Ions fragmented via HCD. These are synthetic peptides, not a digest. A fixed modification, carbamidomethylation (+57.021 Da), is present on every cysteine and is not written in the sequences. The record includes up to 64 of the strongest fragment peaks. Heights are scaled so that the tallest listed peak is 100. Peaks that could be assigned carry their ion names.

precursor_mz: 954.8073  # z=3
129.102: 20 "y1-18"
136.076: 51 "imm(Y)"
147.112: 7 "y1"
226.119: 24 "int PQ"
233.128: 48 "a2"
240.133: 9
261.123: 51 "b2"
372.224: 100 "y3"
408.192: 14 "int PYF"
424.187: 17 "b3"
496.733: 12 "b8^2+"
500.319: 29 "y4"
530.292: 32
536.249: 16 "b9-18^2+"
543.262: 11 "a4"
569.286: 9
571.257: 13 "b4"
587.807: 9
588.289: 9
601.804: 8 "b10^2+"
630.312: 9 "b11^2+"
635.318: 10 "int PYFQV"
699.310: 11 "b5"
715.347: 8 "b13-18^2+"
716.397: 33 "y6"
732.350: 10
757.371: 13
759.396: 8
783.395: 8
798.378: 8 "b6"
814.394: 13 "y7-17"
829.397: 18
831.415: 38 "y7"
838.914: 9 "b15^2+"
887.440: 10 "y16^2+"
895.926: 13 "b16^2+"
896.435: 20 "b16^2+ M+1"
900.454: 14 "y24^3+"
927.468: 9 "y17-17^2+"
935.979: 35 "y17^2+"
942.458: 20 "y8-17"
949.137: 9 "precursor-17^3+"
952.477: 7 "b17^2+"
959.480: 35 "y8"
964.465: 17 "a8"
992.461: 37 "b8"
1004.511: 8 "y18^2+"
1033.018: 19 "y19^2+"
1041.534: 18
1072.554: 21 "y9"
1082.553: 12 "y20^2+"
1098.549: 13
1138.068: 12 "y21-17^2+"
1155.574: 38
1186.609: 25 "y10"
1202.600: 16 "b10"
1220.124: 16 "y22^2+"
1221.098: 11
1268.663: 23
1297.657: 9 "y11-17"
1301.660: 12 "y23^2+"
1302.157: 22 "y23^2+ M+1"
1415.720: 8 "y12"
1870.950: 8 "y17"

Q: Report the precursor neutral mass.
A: The calculation (m/z − 1.00728) × 3 returns 2861.400 Da.

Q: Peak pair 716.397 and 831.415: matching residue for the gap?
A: With a residue mass of 115.027, aspartate (D) matches the gap of 115.018.

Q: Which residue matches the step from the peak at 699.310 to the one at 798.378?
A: The residue matching the gap of 99.068 is valine (V), residue mass 99.068.

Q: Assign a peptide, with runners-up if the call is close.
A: YPYFQVGHPLGSTTQNLQDSEKPQK
Match probability: 0.98